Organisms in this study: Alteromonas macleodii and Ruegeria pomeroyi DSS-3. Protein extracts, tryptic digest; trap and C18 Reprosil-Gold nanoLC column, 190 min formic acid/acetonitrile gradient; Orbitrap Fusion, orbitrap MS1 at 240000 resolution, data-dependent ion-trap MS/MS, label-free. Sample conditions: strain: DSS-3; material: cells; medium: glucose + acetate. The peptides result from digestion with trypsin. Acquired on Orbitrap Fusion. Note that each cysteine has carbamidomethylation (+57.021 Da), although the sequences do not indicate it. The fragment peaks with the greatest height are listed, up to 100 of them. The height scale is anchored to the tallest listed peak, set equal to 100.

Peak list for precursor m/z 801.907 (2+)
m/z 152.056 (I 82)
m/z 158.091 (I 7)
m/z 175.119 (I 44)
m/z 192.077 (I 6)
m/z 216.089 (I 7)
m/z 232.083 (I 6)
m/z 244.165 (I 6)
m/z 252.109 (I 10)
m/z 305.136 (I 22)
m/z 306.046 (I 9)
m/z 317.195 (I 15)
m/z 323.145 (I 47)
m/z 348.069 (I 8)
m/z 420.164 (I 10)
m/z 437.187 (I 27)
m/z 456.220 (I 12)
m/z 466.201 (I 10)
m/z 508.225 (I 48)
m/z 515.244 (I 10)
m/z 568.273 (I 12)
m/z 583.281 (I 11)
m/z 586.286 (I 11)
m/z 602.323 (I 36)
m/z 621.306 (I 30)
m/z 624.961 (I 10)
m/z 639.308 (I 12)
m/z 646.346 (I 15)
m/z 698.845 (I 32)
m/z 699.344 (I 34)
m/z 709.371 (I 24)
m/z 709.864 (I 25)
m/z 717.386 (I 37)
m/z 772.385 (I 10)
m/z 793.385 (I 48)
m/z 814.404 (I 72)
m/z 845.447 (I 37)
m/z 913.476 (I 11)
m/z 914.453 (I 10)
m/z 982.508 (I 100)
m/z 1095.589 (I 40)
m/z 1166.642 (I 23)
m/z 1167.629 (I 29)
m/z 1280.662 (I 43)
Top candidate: ANHNAIHQATVEAAR [very high]
Modifications: none; Formula: C66H107N25O22; Calculated mass: 1601.8023 Da; Explained intensity: 57%; Bonds covered: 10 of 14; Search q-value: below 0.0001; Protein's organism: Ruegeria pomeroyi; Neutral mass: 1601.799 Da; Order not shown by the fragments: A1-N2, T10-E12
Peak annotations: a2 at 158.091, y1 at 175.119, internal NH at 252.109, b3-H2O at 305.136, y3 at 317.195, b3 at 323.145, b4-NH3 at 420.164, b4 at 437.187, b5 at 508.225, b6 at 621.306, y6 at 646.346, y13^2 at 709.371, y7 at 717.386, parent-NH3^2 at 793.385, y8 at 845.447, y9 at 982.508, y10 at 1095.589, y11 at 1166.642, y12 at 1280.662